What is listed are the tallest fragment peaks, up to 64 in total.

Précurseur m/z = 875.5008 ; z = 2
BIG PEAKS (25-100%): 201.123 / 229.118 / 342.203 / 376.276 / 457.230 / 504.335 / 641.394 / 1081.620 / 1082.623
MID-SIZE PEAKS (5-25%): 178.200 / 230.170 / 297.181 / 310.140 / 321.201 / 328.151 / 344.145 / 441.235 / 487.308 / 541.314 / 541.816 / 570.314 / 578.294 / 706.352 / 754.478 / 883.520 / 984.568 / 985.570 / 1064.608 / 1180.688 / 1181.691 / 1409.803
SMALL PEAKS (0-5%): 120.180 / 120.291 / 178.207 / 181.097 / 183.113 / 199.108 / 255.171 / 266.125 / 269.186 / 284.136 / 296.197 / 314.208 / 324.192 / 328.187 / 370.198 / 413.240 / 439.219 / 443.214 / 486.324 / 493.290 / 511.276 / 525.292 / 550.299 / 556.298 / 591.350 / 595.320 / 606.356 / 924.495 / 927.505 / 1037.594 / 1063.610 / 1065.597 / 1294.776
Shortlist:
  DILDIVPTEIHQK[+229.1629]: 99%
Mods: a TMT 6/10/11-plex tag on K13 | Molecular formula: C76[13C]4H133N18[15N]O24 | Monoisotopic mass: 1748.9875 Da | Precursor mass error: -0.3 ppm | Order not fixed by the main ion series: D1-I2
Assigned peaks:
201.123  a2
229.118  b2
1081.620  y7
457.230  b4
641.394  y3
504.335  y2
376.276  y1
342.203  b3
754.478  y4
230.170  intact tag
328.151  int. PTE
310.140  int. PTE-H2O
985.570  y6 isotope
578.294  int. PTEIH
541.314  y7++
487.308  y2-NH3
1180.688  y8
984.568  y6
883.520  y5
706.352  int. PTEIHQ
441.235  int. PTEI
570.314  b5
266.125  int. HQ
1063.610  y7-H2O
486.324  y2-H2O
181.097  int. PT-H2O
328.187  int. DIV
439.219  b4-H2O
199.108  int. PT
324.192  b3-H2O
314.208  a3

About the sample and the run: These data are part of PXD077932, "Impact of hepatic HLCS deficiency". Organism of origin: Mus musculus. Recorded for this sample: run type: fraction series; material: liver; genotype: Hlcs floxed; time: 24 h fasted; tmt mix: eGFP-injected control and iCre-injected Hlcs liver knockout; fraction: 16. Digest: trypsin. Instrument: Orbitrap Fusion Lumos, HCD.